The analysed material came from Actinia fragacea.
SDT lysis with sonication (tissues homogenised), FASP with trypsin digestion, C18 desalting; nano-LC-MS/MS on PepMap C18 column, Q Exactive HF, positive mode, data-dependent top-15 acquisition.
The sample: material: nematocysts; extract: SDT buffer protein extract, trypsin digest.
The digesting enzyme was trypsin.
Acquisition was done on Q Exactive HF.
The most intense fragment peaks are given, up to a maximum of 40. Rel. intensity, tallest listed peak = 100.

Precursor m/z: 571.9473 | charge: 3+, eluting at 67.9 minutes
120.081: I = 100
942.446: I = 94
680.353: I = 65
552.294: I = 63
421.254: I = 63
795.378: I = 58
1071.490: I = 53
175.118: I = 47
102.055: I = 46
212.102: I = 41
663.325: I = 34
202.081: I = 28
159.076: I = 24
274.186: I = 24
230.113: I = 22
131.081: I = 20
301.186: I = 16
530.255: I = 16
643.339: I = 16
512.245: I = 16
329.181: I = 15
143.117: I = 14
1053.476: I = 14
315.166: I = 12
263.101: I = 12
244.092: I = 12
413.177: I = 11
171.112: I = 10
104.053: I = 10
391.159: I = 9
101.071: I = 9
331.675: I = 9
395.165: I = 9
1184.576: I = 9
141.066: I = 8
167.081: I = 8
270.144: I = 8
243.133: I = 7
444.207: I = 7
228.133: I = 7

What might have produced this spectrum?
  ASAVSNIEFDQMFVR (confidence 0.99)

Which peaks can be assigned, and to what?
101.071	imm Q
102.055	imm E
104.053	imm M
120.081	imm F
131.081	a2
141.066	b2-H2O
143.117	AV-CO internal
159.076	b2
171.112	AV internal
175.118	y1
202.081	SN internal
212.102	b3-H2O
228.133	NI internal
230.113	b3
243.133	IE internal
244.092	DQ internal
263.101	FD internal
274.186	y2
301.186	a4
315.166	SNI internal
329.181	b4
391.159	FDQ internal
421.254	y3
444.207	SNIE internal
512.245	b6-H2O
530.255	b6
552.294	y4
643.339	b7
663.325	y5-NH3
680.353	y5
795.378	y6
942.446	y7
1053.476	y8-H2O
1071.490	y8
1184.576	y9

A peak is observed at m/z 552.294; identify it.
m/z 552.294 is due to y4, that is, the last 4 residues (MFVR), charge 1+.

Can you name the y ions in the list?
y1, y2, y3, y4, y5, y6, y7, y8 and y9.

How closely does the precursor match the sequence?
The expected m/z is 571.9470, making the error +0.5 ppm.